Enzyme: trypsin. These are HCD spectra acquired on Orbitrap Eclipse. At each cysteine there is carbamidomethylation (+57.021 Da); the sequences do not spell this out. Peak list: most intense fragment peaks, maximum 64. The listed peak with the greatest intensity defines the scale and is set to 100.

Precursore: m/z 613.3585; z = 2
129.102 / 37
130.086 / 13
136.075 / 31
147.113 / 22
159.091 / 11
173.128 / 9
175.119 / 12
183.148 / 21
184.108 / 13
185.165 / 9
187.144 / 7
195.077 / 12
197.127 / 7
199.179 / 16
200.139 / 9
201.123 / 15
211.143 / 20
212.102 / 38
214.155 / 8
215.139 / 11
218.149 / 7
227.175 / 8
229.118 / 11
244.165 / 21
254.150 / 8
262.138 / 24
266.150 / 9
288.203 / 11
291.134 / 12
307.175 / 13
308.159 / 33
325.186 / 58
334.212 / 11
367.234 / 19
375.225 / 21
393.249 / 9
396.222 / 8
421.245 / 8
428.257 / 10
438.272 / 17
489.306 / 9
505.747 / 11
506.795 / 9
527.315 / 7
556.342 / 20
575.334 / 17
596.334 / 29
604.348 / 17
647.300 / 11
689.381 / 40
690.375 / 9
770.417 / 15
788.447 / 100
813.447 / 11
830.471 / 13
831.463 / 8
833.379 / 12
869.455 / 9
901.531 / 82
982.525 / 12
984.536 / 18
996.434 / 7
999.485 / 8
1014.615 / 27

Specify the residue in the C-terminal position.
Lysine, K.

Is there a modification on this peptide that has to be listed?
No, nothing to report.

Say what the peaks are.
147.113 → y1 +K
262.138 → y2 +D
375.225 → y3 +I
575.334 → y5 +SI
689.381 → y6 +N
788.447 → y7 +V
901.531 → y8 +I
1014.615 → y9 +L
556.342 → y10++ +P
212.102 → b2 +NP
325.186 → b3 +L
438.272 → b4 +I
129.102 → y1-H2O
130.086 → y1-NH3
195.077 → b2-NH3
307.175 → b3-H2O
308.159 → b3-NH3
421.245 → b4-NH3
184.108 → a2
604.348 → precursor-H2O++
173.128 → int. SI-CO
183.148 → int. PL-CO
199.179 → int. LI-CO
201.123 → int. SI
211.143 → int. PL
227.175 → int. LI
229.118 → int. ID

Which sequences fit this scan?
NPLIVNSIIDK 0.99

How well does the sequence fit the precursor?
By calculation the m/z is 613.3612, which means an error of -4.4 ppm.